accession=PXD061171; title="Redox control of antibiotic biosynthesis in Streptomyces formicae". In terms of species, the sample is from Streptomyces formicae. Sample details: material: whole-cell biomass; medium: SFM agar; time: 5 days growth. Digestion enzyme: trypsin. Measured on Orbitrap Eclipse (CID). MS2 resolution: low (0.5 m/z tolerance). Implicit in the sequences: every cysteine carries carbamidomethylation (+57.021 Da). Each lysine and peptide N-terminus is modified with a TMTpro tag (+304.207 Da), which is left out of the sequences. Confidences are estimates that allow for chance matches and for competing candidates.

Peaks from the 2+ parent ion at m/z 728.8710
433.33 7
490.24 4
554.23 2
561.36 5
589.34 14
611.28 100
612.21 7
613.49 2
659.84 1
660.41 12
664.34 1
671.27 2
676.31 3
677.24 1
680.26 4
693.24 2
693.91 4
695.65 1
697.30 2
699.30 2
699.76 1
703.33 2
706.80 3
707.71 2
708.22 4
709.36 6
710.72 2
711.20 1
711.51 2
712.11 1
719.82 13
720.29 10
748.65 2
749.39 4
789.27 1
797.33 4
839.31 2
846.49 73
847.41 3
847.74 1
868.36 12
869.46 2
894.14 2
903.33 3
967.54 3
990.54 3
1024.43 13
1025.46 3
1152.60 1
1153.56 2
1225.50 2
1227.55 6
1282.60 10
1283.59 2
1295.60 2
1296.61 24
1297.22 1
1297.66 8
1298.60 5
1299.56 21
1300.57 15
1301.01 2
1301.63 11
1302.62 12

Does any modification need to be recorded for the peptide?
Modifications to report: none.

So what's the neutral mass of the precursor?
The m/z less the proton mass (1.00728), all multiplied by 2, is 1455.727 Da.

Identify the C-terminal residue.
Arginine (R).

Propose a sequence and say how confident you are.
QGVAADGSYER (99%)

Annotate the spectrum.
- b1, 433.33
- b2, 490.24
- y4, 554.23
- a3, 561.36
- b3, 589.34
- y5, 611.28
- y5 iso1, 612.21
- b4, 660.41
- a5, 703.33
- y6-H2O, 708.22
- y6-NH3, 709.36
- parent-H2O^2, 719.82
- y7, 797.33
- b6, 846.49
- b6 iso1, 847.41
- y8, 868.36
- y8 iso1, 869.46
- b7, 903.33
- y9, 967.54
- b8, 990.54
- y10, 1024.43
- y10 iso1, 1025.46
- b9, 1153.56
- b10, 1282.60
- b10 iso1, 1283.59

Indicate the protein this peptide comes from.
Uncharacterized protein (KY5_4996, A0A291QEV6), residues 341 to 351.

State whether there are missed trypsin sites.
None were missed.